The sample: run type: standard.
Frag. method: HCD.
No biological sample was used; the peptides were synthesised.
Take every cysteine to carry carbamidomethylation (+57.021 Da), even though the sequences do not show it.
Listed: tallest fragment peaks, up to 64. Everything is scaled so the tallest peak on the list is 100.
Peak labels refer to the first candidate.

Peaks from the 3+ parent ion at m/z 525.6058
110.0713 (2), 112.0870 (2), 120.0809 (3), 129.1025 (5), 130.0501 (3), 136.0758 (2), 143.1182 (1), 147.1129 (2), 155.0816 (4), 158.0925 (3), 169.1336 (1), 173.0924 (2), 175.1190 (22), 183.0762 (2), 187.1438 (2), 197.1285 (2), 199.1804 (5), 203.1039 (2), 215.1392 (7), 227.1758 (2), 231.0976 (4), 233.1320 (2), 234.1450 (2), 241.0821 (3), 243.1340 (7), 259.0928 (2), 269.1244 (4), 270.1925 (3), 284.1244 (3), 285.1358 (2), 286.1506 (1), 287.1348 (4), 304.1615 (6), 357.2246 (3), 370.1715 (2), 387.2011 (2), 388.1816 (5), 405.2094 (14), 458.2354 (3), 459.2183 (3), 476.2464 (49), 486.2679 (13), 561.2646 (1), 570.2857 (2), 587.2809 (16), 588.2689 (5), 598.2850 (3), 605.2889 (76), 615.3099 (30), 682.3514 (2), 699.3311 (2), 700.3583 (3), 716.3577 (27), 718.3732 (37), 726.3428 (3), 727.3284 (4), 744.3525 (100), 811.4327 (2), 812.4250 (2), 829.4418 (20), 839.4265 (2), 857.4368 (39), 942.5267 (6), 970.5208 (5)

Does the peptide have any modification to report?
Modifications to report: none.

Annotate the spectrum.
175.12 y(1) +R
304.16 y(2) +E
405.21 y(3) +T
476.25 y(4) +A
605.29 y(5) +E
718.37 y(6) +L
270.19 b(2) +RL
357.22 b(3) +S
486.27 b(4) +E
615.31 b(5) +E
744.35 b(6) +E
857.44 b(7) +L
970.52 b(8) +L
158.09 y(1)-NH3
286.15 y(2)-H2O
287.13 y(2)-NH3
387.20 y(3)-H2O
388.18 y(3)-NH3
458.24 y(4)-H2O
459.22 y(4)-NH3
587.28 y(5)-H2O
700.36 y(6)-H2O
598.29 b(5)-NH3
726.34 b(6)-H2O
727.33 b(6)-NH3
839.43 b(7)-H2O
716.36 a(6)
829.44 a(7)
942.53 a(8)
155.08 internal AT-H2O
173.09 internal AT
199.18 internal LL-CO
203.10 internal TE-CO
215.14 internal EL-CO
227.18 internal LL
231.10 internal TE
241.08 internal EE-H2O
243.13 internal EL
259.09 internal EE
112.09 immonium R-NH3

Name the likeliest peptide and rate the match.
RLSEEELLEATER
How sure: 0.99

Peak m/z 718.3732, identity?
The peak at m/z 718.3732 is the ion y(6), which here means the last 6 residues (LEATER), charge 1+.

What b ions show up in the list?
b2, b3, b4, b5, b6, b7 and b8.